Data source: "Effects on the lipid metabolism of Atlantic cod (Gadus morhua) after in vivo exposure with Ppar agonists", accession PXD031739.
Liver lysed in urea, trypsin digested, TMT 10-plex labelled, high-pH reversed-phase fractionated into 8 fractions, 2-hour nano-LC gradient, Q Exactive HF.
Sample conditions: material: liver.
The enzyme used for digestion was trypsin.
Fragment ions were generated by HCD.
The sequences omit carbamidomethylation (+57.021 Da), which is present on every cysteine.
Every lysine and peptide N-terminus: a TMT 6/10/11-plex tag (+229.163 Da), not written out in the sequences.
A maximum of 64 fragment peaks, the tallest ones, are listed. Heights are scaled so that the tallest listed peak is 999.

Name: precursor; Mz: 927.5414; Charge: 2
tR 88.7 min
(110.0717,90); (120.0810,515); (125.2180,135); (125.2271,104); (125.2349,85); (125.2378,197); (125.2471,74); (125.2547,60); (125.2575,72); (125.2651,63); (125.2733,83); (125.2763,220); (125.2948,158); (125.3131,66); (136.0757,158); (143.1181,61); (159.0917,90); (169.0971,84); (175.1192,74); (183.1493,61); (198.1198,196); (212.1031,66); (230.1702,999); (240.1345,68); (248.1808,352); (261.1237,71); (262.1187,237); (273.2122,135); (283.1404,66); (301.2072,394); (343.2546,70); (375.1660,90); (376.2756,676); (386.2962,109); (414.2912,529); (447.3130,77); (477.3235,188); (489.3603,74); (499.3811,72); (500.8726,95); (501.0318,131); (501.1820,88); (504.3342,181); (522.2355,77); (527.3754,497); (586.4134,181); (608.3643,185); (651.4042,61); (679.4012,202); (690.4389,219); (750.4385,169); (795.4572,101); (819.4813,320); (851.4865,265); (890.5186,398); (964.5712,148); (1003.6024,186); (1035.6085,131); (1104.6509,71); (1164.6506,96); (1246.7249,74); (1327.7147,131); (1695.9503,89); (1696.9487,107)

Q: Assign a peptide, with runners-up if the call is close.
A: ALLYEAITAAMTK
Probability correct: 0.99

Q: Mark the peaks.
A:
tag ion 230.1702
y1 376.2756
b2 414.2912
b3 527.3754
b6 890.5186
b1 301.2072
b5 819.4813
y6 851.4865
b4 690.4389
y4 679.4012
y2 477.3235
b7 1003.6024
y3 608.3643
y5 750.4385
imm Y 136.0757
y7 964.5712
a1 273.2122
y10 1327.7147
y8 1035.6085
a2 386.2962
y9 1164.6506
b10 1246.7249
a3 499.3811
b8 1104.6509

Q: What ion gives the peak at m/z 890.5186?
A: m/z 890.5186 is assigned as b6, that is, the first 6 residues (ALLYEA), charge 1+.

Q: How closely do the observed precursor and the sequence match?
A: Using the theoretical m/z of 927.5442, one obtains an error of -3.0 ppm.

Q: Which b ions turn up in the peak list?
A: b1, b2, b3, b4, b5, b6, b7, b8 and b10.

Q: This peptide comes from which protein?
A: Apolipoprotein A-I (A0A8C4Z1V4), residues 294 to 306.